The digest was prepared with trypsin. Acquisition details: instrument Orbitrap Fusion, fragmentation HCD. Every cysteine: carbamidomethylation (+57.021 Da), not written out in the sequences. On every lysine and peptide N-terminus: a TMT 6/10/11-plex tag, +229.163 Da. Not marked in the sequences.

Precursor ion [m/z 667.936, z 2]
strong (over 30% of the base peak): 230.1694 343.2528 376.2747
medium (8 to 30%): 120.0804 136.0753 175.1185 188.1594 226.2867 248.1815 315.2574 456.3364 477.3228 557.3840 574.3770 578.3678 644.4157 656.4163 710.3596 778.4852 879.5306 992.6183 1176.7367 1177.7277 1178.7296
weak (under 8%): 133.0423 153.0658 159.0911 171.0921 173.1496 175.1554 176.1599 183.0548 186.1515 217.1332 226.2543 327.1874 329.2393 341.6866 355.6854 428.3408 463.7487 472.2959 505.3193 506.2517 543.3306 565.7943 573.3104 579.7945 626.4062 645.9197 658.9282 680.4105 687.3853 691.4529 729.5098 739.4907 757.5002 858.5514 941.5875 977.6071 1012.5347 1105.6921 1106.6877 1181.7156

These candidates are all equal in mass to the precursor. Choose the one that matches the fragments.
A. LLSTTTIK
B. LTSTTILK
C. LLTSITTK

Candidate C, LLTSITTK.

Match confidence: 0.99
Marked peaks: intact tag at 230.1694; a(1) at 315.2574; b(1) at 343.2528; y(1) at 376.2747; a(2) at 428.3408; b(2) at 456.3364; y(2) at 477.3228; b(3) at 557.3840; y(3) at 578.3678; b(4)-H2O at 626.4062; b(4) at 644.4157; precursor-H2O(2+) at 658.9282; y(4) at 691.4529; a(5) at 729.5098; b(5)-H2O at 739.4907; b(5) at 757.5002; y(5) at 778.4852; b(6) at 858.5514; y(6) at 879.5306; b(7)-H2O at 941.5875; y(7) at 992.6183